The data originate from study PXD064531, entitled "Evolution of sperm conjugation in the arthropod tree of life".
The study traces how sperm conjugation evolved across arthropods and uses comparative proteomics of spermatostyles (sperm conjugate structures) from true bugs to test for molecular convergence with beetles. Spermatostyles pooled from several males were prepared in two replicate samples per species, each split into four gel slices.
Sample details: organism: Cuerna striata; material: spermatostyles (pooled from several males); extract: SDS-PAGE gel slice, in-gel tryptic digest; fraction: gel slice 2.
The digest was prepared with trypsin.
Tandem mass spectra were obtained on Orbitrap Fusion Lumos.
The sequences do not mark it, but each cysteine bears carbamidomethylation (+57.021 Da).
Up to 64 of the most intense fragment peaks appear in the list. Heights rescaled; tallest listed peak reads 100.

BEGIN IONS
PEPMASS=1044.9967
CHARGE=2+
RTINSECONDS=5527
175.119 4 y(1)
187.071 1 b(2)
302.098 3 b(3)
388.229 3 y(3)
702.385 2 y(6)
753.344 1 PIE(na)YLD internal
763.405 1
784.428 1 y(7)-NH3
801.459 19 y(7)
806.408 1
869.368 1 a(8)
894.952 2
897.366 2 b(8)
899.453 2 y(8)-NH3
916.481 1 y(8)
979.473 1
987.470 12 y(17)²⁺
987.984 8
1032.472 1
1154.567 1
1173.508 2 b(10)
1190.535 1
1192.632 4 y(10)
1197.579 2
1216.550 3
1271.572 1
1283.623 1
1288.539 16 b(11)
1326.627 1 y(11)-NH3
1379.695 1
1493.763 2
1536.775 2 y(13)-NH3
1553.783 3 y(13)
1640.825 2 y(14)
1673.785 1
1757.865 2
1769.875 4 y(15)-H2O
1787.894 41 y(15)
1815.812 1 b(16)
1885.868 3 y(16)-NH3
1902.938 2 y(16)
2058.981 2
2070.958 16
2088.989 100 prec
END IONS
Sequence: DADFSPIEYLDVGKENVR + a sodium ion in place of a proton (+21.982 Da) (site open) (0.90)
Source protein: Cytosol aminopeptidase (g.23098, A0A1B6G7K8)